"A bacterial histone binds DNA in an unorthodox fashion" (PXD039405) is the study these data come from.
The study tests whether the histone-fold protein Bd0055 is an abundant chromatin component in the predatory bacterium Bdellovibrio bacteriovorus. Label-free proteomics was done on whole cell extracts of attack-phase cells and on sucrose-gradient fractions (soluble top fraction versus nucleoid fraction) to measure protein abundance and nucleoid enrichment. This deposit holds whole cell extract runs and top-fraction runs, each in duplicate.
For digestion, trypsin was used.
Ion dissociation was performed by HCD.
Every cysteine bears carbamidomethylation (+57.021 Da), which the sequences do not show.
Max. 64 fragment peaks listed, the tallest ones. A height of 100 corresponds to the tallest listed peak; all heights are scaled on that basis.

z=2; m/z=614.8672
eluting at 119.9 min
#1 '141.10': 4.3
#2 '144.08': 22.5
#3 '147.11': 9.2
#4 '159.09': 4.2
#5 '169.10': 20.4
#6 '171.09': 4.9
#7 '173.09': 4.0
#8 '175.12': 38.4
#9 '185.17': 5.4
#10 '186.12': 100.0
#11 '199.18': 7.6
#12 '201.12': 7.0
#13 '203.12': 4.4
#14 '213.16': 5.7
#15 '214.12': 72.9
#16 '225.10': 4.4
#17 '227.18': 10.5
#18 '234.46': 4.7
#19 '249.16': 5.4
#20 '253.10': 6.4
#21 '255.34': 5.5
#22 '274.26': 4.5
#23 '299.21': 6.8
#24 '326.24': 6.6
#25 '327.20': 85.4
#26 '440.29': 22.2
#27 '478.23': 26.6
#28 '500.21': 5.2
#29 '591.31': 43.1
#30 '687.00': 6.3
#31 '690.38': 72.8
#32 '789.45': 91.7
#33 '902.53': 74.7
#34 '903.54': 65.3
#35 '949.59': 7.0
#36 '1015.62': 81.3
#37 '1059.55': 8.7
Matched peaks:
m/z 175.12: y1
m/z 478.23: y4
m/z 591.31: y5
m/z 690.38: y6
m/z 789.45: y7
m/z 902.53: y8
m/z 1015.62: y9
m/z 214.12: b2
m/z 327.20: b3
m/z 440.29: b4
m/z 186.12: a2
m/z 299.21: a3
m/z 199.18: int(LL-CO)
m/z 227.18: int(LL)
m/z 326.24: int(VLL)
Proposed sequence: NVLLVVITSDR
Match confidence: 99%
Modifications: none
Formula: C54H97N15O17
Calculated monoisotopic mass: 1227.7187 Da
Error: +0.9 ppm
Intensity explained: 77%
Bonds covered: 7 of 10
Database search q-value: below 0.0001
From protein: ATP synthase gamma chain (atpG, Q6MGM6)
Location: 75-85
Observed mass: 1227.720 Da
Order not shown by the fragments: N1-V2, T8-D10